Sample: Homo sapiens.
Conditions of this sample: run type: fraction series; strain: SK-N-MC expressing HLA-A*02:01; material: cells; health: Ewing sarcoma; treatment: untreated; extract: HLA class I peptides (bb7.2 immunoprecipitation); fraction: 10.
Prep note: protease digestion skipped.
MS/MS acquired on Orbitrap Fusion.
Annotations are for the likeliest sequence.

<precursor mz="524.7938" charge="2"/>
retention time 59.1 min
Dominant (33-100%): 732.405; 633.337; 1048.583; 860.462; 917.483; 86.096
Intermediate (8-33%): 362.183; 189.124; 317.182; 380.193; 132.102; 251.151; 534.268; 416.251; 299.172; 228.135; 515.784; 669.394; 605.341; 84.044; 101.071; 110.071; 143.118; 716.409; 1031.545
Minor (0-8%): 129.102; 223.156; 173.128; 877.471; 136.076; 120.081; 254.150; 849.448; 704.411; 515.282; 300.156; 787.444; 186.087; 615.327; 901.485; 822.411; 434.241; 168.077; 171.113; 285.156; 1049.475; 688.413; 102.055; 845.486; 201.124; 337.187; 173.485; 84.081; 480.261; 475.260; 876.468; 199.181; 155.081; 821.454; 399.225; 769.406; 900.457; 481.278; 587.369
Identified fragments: {"imm(E-H2O)": 84.04, "imm(L/I)": 86.10, "imm(Q)": 101.07, "imm(E)": 102.06, "imm(H)": 110.07, "y1": 132.10, "int(PG)": 155.08, "y2-H2O": 171.11, "int(QG)": 186.09, "y2": 189.12, "a2": 223.16, "int(VQ)": 228.14, "b2": 251.15, "int(PGV)": 254.15, "int(VQG)": 285.16, "y3-H2O": 299.17, "y3-NH3": 300.16, "y3": 317.18, "b3-H2O": 362.18, "b3": 380.19, "y4-NH3": 399.23, "y4": 416.25, "int(PGVVQ)": 481.28, "parent-H2O(2+)": 515.78, "b5": 534.27, "a6": 605.34, "b6-H2O": 615.33, "b6": 633.34, "y7": 669.39, "a7": 704.41, "b7": 732.41, "b8": 860.46, "b9-NH3": 900.46, "b9": 917.48, "parent": 1048.58}
Match: HLEPGVVQGL
Confidence: confident, 99%
Modifications: none | Formula: C47H77N13O14 | Monoisotopic mass: 1047.5713 Da | Precursor mass error: +1.7 ppm | Cleavages seen: 7 of 9 | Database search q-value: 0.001 | Organism: Homo sapiens | Observed mass: 1047.573 Da | Order not shown by the fragments: H1-L2, P4-G5